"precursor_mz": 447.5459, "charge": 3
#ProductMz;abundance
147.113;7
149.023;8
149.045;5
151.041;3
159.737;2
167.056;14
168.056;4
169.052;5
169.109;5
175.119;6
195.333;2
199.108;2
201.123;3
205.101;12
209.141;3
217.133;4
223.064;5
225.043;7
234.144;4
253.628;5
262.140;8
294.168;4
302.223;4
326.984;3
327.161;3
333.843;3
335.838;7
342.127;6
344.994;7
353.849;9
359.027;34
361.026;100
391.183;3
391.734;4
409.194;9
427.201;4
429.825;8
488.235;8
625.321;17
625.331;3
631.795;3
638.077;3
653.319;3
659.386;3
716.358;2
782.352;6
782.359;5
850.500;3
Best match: HRDPFEAPEDK
Assignment confidence: firm
Elemental formula: C58H85N17O20; Theoretical neutral mass: 1339.6157 Da; Precursor error: +0.1 ppm; Explained intensity: 23%; Backbone bonds with an ion: 9 of 10; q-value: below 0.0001
Assigned peaks:
| m/z | ion |
|---|---|
| 625.321 | a5 |
| 205.101 | b3^2 |
| 409.194 | b3 |
| 488.235 | y4 |
| 262.140 | y2 |
| 147.113 | y1 |
| 253.628 | b4^2 |
| 782.359 | b6 |
| 427.201 | b7^2 |
| 294.168 | b2 |
| 327.161 | b5^2 |
| 653.319 | b5 |
| 391.183 | y3 |

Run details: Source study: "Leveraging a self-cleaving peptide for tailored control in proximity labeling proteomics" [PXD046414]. The sample is from Homo sapiens. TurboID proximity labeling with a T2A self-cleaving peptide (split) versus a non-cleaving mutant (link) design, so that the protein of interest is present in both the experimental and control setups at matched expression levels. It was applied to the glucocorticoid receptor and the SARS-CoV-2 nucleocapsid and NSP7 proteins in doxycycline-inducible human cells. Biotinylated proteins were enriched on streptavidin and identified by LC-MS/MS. Digestion: trypsin. Spectrometer: Q Exactive HF. Where isotope peaks gave a fragment's charge, it was converted to its singly charged m/z.